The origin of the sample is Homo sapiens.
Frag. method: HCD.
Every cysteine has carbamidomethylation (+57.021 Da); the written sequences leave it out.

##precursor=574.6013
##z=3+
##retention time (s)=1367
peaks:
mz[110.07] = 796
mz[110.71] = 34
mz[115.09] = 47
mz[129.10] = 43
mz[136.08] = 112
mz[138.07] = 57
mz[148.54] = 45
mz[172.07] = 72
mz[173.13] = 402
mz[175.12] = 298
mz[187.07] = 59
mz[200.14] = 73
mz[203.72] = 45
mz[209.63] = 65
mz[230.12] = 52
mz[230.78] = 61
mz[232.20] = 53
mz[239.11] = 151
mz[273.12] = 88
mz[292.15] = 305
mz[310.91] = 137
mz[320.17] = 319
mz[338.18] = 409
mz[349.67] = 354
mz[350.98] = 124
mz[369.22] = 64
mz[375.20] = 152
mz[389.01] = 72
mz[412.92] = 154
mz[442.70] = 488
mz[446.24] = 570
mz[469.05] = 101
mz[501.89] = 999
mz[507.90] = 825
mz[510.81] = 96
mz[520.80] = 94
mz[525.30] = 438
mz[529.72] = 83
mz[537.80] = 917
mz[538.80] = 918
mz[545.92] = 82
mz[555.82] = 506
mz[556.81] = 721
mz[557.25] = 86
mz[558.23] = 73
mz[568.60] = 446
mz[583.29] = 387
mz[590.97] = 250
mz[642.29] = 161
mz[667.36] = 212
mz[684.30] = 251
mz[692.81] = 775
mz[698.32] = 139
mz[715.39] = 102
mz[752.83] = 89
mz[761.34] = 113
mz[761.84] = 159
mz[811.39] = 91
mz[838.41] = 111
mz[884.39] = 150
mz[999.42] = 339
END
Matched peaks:
imm H 110.07
internal GN 172.07
a2 173.13
y1 175.12
internal GE 187.07
internal HT 239.11
internal TGN 273.12
y5^2 292.15
b3-18 320.17
b3 338.18
y6^2 349.67
y3 375.20
y8^2 442.70
y4 446.24
y14^3 507.90
precursor-18^3 568.60
y5 583.29
y12^2 642.29
y13-17^2 684.30
y13^2 692.81
y6 698.32
y14-17^2 752.83
y14^2 761.34
y14^2 isotope 761.84
b8 838.41
y8 884.39
y9 999.42
Proposed peptide: SLHTGNLDGEDHAAER, probability 99%
Molecular formula: C69H108N24O28
Matched intensity: 55%
Backbone bonds with an ion: 10 of 15
Protein match: Small ribosomal subunit protein uS3m (MRPS24, Q96EL2)